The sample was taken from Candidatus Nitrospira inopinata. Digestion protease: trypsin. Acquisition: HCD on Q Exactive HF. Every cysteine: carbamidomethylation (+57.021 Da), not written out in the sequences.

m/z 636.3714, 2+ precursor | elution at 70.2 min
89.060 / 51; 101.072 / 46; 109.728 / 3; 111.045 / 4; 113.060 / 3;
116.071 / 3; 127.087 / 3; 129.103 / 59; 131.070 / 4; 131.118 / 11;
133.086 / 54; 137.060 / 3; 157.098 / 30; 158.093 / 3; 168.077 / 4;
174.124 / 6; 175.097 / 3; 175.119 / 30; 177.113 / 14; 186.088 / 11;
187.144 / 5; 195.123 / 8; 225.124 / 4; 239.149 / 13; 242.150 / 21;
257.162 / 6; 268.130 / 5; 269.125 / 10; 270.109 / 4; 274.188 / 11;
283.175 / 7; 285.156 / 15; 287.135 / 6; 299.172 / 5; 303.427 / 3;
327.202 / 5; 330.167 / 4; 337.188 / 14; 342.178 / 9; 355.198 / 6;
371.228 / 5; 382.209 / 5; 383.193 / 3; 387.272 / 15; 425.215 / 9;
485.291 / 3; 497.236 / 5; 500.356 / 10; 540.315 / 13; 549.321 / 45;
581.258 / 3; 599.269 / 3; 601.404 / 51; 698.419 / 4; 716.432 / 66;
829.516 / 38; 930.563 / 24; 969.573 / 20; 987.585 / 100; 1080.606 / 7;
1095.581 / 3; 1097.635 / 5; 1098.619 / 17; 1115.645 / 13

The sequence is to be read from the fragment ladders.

The precursor at m/z 636.3714, charge 2+, has a neutral mass of 1270.728 Da.

y series, C-terminal residue first, counted from water plus a proton (19.018):
y1 175.119: +156.101 = R
y2 274.188: +99.069 = V
y3 387.272: +113.084 = L/I
y4 500.356: +113.084 = L/I
y5 601.404: +101.048 = T
y6 716.432: +115.028 = D
y7 829.516: +113.084 = L/I
y8 930.563: +101.047 = T
y9 987.585: +57.022 = G
y10 1115.645: +128.060 = Q
From the end of the y ladder to the whole peptide (MH+): 156.09 = possibly R, or G + V (order not shown)

b ladder, starting at 1.007 for a proton, read from the N-terminus:
b? 157.098: +156.091 = possibly R, or G + V (order not shown)
b? 285.156: +128.058 = Q
b? 342.178: +57.022 = G

Result: <156.091>QGTLDTLLVR, incomplete where a mass is shown. Leu and Ile weigh the same, so both are written L.

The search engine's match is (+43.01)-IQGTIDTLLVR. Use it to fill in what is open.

The gap of 156.091 is (+43.01)-I, calculated 156.090.
Peptide mass: 1270.725 Da (calculated).

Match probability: 0.85
Peak annotations: 101.072: Imm-Q, 129.103: a1, 157.098: b1, 158.093: y1-NH3, 175.119: y1, 186.088: int. QG, 257.162: a2, 268.130: b2-NH3, 269.125: int. QGT-H2O, 274.188: y2, 285.156: b2, 287.135: int. QGT, 330.167: int. TID, 342.178: b3, 387.272: y3, 425.215: b4-H2O, 485.291: y9-H2O(2+), 500.356: y4, 549.321: y10-H2O(2+), 601.404: y5, 698.419: y6-H2O, 716.432: y6, 829.516: y7, 930.563: y8, 969.573: y9-H2O, 987.585: y9, 1098.619: y10-NH3, 1115.645: y10